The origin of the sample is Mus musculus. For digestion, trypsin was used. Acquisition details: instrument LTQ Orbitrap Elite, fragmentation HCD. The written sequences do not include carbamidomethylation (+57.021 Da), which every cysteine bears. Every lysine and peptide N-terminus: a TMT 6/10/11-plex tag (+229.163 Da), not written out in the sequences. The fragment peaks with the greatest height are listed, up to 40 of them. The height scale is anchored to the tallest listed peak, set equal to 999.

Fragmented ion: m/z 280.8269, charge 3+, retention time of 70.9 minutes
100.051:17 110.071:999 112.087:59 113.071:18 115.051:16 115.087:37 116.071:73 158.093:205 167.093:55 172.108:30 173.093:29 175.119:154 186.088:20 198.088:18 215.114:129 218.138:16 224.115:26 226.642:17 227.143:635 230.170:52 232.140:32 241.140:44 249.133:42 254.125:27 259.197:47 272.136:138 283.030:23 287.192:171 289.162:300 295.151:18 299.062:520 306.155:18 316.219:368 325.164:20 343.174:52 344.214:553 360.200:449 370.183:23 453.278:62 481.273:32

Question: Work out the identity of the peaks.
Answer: imm H (110.07), imm R-NH3 (112.09), int(GG) (115.05), y1-NH3 (158.09), y1 (175.12), int(AGG) (186.09), y2-NH3 (215.11), intact tag (230.17), y2 (232.14), b3++ (241.14), y5++ (249.13), a1 (259.20), y3-NH3 (272.14), b1 (287.19), y3 (289.16), a2 (316.22), y4-NH3 (343.17), b2 (344.21), y4 (360.20), a3 (453.28), b3 (481.27)

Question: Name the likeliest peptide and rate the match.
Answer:
* GGHAGGR, firm

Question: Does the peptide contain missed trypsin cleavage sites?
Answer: No missed cleavages.

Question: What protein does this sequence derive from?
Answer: Lupus La protein homolog (Ssb, P32067), residues 332 to 338.